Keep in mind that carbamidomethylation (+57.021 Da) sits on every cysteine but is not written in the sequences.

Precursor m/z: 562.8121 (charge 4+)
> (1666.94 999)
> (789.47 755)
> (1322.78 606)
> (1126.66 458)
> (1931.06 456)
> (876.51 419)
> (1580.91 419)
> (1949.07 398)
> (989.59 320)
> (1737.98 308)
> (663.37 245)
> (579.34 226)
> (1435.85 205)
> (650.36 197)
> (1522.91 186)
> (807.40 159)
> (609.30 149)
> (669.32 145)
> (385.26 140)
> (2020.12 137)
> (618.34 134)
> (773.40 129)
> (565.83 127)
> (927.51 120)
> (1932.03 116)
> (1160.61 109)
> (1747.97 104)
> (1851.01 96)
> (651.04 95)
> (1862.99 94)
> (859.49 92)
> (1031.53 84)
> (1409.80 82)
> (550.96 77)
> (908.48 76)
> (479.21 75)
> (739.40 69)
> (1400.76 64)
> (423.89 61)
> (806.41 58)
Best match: IDAPNASGSLPVHLSPIGHPIR
ID confidence: 99%
Precursor error: +3.1 ppm
Share of listed intensity explained: 70%
Bonds covered: 14 of 21
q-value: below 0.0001
Precursor neutral mass: 2247.219 Da
Annotated peaks: 1666.94: y16, 789.47: y7, 1322.78: y12, 1126.66: y10, 1931.06: y19-H2O, 876.51: y8, 1949.07: y19, 989.59: y9, 1737.98: y17, 579.34: y5, 1435.85: y13, 650.36: y19+++, 1522.91: y14, 669.32: b7, 385.26: y3, 2020.12: y20, 1932.03: y19-NH3, 859.49: y8-NH3

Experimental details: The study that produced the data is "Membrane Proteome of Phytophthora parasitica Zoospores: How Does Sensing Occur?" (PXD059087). The sample material stems from Phytophthora nicotianae. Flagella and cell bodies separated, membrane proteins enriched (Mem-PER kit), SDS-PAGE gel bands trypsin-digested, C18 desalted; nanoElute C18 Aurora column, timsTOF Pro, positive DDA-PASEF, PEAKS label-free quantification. Sample conditions: material: zoospore flagella membrane fraction; time: zoospore stage; medium: V8 liquid medium, then 2% water agar for 7 days, zoospores released in water; extract: membrane-enriched (Mem-PER), SDS-PAGE gel band in-gel tryptic digest. The proteins underwent trypsin digestion. MS/MS acquired on timsTOF Pro.